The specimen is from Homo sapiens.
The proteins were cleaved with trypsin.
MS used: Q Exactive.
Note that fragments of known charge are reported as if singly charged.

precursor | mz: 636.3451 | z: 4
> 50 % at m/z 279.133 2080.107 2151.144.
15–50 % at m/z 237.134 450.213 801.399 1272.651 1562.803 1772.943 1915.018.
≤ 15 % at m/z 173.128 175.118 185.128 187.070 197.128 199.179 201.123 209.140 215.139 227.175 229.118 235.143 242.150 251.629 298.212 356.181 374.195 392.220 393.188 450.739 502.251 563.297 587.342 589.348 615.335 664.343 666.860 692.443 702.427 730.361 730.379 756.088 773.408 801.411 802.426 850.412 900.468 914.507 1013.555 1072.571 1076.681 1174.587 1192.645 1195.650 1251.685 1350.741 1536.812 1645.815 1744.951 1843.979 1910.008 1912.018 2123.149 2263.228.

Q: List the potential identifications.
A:
* HVHQIDAVLLSHPDPLHLGALPY	near certain, 99%

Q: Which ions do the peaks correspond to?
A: internal LS-CO at 173.128, internal AL at 185.128, internal DA at 187.070, internal LL-CO at 199.179, internal LS at 201.123, a(2) at 209.140, internal LL at 227.175, internal ID at 229.118, b(2) at 237.134, internal QI at 242.150, b(4)++ at 251.629, y(2) at 279.133, b(3)-H2O at 356.181, b(3) at 374.195, y(3) at 392.220, b(8)++ at 450.739, b(4) at 502.251, a(5) at 587.342, internal PLHLGA at 589.348, b(5) at 615.335, b(12)-H2O++ at 666.860, b(6) at 730.361, a(7) at 773.408, b(7) at 801.399, y(22)+++ at 802.426, b(8) at 900.468, b(9) at 1013.555, y(11) at 1192.645, b(11)-H2O at 1195.650, b(12) at 1350.741, b(14) at 1562.803, a(16) at 1744.951, b(16) at 1772.943, b(17) at 1910.008, b(19) at 2080.107, a(20) at 2123.149, b(20) at 2151.144

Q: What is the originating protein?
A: Cleavage and polyadenylation specificity factor subunit 2 (CPSF2, Q9P2I0), residues 51 to 73.

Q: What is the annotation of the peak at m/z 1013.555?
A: m/z 1013.555 is b(9): the first 9 residues (HVHQIDAVL), charge 1+.

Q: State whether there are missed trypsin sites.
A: None were missed.